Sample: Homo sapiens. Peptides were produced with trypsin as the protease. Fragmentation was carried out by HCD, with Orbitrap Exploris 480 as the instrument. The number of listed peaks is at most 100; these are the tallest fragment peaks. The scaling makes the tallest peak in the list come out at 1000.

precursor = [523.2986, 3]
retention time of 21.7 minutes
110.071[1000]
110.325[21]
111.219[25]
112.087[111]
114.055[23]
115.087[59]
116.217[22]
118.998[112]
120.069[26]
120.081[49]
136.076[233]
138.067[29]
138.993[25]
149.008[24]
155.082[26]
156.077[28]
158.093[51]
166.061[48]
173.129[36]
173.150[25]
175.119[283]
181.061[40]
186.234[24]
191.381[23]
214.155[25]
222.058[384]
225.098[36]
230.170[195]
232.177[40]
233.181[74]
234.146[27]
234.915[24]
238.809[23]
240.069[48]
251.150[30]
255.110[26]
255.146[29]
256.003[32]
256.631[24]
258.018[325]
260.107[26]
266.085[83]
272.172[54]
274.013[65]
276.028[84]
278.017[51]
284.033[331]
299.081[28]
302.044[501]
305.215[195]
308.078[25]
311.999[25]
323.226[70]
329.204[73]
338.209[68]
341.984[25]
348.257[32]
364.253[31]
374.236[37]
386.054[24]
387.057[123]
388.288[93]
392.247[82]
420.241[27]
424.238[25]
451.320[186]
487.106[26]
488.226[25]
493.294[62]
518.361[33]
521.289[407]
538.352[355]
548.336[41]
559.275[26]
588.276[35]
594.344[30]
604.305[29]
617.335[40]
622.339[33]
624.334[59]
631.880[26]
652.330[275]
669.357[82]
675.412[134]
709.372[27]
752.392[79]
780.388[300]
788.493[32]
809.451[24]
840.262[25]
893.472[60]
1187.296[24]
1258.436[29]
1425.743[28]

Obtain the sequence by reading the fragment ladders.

Since the precursor at m/z 523.2986 has charge 3+, its neutral mass is 1566.874 Da.

From the C-terminus, the y series, with water plus one proton (19.018) as its origin:
y1 451.320: +432.302 = K(+304.21)
y2 538.352: +87.032 = S
y3 675.412: +137.060 = H
y4 788.493: +113.081 = L/I
From the final y ion to the whole peptide (MH+): 779.39 = residues left unassigned

For the b series, read from the N-terminus and start from a proton (1.007):
b1 392.247: +391.240 = S with the terminal +304.21
b2 521.289: +129.042 = E
b3 652.330: +131.041 = M
b4 780.388: +128.058 = Q
b5 893.472: +113.084 = L/I
Gap from the last b ion to MH+ - H2O: 656.40 = residues left unassigned

Record: peptide (+304.21)-SEMQIHSK(+304.21), matched; mass 1566.869 Da, calculated. The steps do not tell L from I, so the letters chosen there are not shown by the ladders.

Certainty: 0.99
Peak identities: 110.071 -> H immonium | 305.215 -> intact tag | 329.204 -> y3-H2O++ | 338.209 -> y3++ | 364.253 -> a1+ | 392.247 -> b1+ | 451.320 -> y1+ | 493.294 -> a2+ | 521.289 -> b2+ | 538.352 -> y2+ | 624.334 -> a3+ | 652.330 -> b3+ | 675.412 -> y3+ | 752.392 -> a4+ | 780.388 -> b4+ | 788.493 -> y4+ | 893.472 -> b5+